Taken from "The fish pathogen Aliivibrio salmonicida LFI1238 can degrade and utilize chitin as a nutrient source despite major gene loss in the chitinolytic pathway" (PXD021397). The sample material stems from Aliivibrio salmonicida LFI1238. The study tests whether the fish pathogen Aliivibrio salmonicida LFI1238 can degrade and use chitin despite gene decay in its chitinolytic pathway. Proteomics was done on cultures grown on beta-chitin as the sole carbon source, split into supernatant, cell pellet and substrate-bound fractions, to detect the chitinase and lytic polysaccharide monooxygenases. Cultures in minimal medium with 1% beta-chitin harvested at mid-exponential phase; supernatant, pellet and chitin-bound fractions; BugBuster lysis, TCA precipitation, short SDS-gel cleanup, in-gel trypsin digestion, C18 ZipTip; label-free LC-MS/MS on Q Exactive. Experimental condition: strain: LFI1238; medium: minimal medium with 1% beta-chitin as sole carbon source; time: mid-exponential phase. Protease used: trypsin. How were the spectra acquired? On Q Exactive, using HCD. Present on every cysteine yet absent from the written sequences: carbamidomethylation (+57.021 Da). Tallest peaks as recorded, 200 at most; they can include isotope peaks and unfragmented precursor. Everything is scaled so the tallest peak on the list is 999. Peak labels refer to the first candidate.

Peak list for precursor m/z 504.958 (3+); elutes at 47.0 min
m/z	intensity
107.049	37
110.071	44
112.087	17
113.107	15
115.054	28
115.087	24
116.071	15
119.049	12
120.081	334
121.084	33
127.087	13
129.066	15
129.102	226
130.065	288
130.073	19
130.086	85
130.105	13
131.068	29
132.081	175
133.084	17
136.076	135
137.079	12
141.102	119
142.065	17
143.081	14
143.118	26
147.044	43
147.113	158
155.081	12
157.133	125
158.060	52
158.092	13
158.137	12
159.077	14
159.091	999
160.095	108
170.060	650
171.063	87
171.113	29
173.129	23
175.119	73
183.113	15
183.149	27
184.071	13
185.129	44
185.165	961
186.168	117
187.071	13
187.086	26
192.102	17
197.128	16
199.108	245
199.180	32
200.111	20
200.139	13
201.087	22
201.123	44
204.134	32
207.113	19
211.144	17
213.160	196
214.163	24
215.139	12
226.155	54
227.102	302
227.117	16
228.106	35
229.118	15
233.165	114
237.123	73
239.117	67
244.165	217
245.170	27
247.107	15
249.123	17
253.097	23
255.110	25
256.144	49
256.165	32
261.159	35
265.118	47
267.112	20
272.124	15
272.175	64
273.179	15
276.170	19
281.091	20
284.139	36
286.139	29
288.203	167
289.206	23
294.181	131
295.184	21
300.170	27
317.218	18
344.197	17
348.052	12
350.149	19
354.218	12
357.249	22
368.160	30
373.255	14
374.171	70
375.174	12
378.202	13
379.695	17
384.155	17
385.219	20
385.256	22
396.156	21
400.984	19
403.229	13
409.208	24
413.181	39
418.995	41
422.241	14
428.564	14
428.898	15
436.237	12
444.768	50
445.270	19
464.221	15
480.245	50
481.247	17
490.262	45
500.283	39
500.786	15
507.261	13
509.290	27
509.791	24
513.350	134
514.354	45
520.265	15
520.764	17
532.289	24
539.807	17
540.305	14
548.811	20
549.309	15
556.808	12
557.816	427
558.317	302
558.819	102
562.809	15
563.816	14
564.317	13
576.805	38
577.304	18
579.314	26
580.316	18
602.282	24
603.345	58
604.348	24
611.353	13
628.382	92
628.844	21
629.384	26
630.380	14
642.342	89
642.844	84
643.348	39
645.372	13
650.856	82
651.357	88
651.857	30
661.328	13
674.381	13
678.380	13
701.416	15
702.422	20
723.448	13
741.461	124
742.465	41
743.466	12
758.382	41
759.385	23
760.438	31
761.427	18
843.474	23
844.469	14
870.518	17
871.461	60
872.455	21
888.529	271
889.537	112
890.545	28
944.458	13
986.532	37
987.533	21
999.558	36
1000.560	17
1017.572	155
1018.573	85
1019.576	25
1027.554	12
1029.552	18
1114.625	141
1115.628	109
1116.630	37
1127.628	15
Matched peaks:
- 147.11: y1+ +K
- 244.17: y2+ +P
- 357.25: y3+ +L
- 513.35: y4+ +R
- 628.38: y5+ +D
- 741.46: y6+ +L
- 888.53: y7+ +F
- 444.77: y7++
- 1017.57: y8+ +E
- 509.29: y8++
- 1114.63: y9+ +P
- 557.82: y9++
- 650.86: y10++ +W
- 213.16: b2+ +VI
- 129.10: y1-H2O+
- 130.09: y1-NH3+
- 226.16: y2-H2O+
- 611.35: y5-NH3+
- 723.45: y6-H2O+
- 870.52: y7-H2O+
- 999.56: y8-H2O+
- 500.28: y8-H2O++
- 548.81: y9-H2O++
- 642.34: y10-NH3++
- 185.17: a2+
- 183.15: int(LP-CO)
- 199.11: int(PE-CO)
- 201.12: int(LD-CO)
- 211.14: int(LP)
- 227.10: int(PE)
- 229.12: int(LD)
- 233.17: int(FL-CO)
- 256.14: int(WP-CO)
- 261.16: int(FL)
- 272.18: int(IW-CO)
- 284.14: int(WP)
- 300.17: int(IW)
- 374.17: int(PEF)
- 385.22: int(LDR)
- 413.18: int(WPE)
- 532.29: int(FLDR)
- 602.28: int(PEFLD)
- 758.38: int(PEFLDR)
- 112.09: immonium R-NH3
- 120.08: immonium F
- 159.09: immonium W
- 121.08: immonium F isotope
- 160.10: immonium W isotope
- 186.17: a2+ isotope
- 200.11: int(PE-CO) isotope
- 214.16: b2+ isotope
- 228.11: int(PE) isotope
- 245.17: y2+ isotope
- 273.18: int(IW-CO) isotope
- 375.17: int(PEF) isotope
- 445.27: y7++ isotope
- 500.79: y8-H2O++ isotope
- 509.79: y8++ isotope
- 514.35: y4+ isotope
- 549.31: y9-H2O++ isotope
- 558.32: y9++ isotope
- 558.82: y9++ 2nd isotope
- 629.38: y5+ isotope
- 642.84: y10-NH3++ isotope
- 643.35: y10-NH3++ 2nd isotope
- 651.36: y10++ isotope
- 651.86: y10++ 2nd isotope
- 742.47: y6+ isotope
- 743.47: y6+ 2nd isotope
- 759.39: int(PEFLDR) isotope
- 889.54: y7+ isotope
- 890.55: y7+ 2nd isotope
- 1000.56: y8-H2O+ isotope
- 1018.57: y8+ isotope
- 1019.58: y8+ 2nd isotope
- 1115.63: y9+ isotope
- 1116.63: y9+ 2nd isotope
Proposed peptide: VIWPEFLDRLPK
Estimated confidence: 99%
Theoretical neutral mass: 1511.8500 Da
Cleavages seen: 10 of 11
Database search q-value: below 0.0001
Source protein: tRNA modification GTPase MnmE (mnmE, B6EP39)
Location: 316-327
Taxon: Aliivibrio salmonicida
Measured neutral mass: 1511.852 Da
Order not fixed by the main ion series: V1-I2